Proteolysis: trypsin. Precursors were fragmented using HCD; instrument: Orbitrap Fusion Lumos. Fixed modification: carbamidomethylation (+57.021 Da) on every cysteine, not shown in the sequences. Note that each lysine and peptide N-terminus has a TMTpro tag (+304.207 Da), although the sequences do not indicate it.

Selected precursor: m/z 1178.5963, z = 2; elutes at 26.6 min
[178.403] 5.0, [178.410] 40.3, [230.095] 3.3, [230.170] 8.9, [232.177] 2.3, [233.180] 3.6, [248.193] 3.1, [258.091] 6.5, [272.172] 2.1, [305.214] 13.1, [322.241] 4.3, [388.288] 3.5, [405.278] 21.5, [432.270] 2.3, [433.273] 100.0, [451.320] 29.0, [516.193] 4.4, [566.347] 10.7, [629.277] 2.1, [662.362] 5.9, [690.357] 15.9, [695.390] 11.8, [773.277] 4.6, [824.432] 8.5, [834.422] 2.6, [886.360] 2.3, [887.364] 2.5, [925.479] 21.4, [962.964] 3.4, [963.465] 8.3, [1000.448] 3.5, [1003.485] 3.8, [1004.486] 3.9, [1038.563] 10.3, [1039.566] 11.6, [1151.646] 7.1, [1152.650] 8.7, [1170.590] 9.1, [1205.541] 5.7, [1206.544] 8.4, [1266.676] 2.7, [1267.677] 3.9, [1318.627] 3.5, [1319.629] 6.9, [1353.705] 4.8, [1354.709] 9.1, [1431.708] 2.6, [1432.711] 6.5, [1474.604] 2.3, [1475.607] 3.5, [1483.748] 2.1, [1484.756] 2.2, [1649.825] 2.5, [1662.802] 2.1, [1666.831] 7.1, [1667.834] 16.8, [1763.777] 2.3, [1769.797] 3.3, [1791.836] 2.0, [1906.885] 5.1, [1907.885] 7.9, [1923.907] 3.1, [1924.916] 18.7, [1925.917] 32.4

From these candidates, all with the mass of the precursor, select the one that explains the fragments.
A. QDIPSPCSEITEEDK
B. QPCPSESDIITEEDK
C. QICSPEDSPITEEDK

QPCPSESDIITEEDK, option B.

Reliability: secure
Peaks accounted for:
internal PC-CO	230.10
internal PC	258.09
tag ion	305.21
a1	405.28
b1	433.27
y1	451.32
internal PSESD	516.19
y2	566.35
internal PSESDI	629.28
a3	662.36
b3	690.36
y3	695.39
y4	824.43
y5	925.48
b6	1003.49
b6 iso1	1004.49
y6	1038.56
y6 iso1	1039.57
y7	1151.65
y7 iso1	1152.65
b8	1205.54
b8 iso1	1206.54
y8	1266.68
y8 iso1	1267.68
b9	1318.63
y9	1353.71
b10	1431.71
y12	1666.83
y14-NH3	1906.89
y14-NH3 iso1	1907.89
y14	1923.91